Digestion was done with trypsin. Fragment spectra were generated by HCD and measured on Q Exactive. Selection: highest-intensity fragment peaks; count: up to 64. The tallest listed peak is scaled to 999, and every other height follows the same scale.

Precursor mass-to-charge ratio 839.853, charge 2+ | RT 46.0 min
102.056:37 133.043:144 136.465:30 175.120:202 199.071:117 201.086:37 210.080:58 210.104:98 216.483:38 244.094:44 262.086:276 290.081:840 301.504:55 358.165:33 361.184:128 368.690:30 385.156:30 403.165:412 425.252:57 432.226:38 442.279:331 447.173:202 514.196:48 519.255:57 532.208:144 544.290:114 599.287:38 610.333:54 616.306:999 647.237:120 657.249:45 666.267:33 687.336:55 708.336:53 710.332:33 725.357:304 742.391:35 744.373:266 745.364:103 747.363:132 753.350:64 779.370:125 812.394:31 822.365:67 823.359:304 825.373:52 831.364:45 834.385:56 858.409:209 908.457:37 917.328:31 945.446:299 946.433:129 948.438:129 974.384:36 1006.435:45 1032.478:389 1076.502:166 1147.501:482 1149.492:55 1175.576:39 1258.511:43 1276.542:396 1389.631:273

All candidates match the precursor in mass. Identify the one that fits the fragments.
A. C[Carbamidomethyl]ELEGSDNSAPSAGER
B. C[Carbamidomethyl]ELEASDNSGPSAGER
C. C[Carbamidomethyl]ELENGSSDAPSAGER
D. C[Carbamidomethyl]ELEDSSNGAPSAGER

Choose D, C[Carbamidomethyl]ELEDSSNGAPSAGER.

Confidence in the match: 99%
Fragment assignments: 102.056: imm. E, 133.043: a1, 175.120: y1, 262.086: a2, 290.081: b2, 358.165: int LED, 361.184: y3, 385.156: b3-H2O, 403.165: b3, 432.226: y4, 514.196: b4-H2O, 519.255: y5, 532.208: b4, 599.287: y6-NH3, 616.306: y6, 647.237: b5, 687.336: y7, 744.373: y8, 858.409: y9, 917.328: b8-H2O, 945.446: y10, 1032.478: y11, 1147.501: y12, 1276.542: y13, 1389.631: y14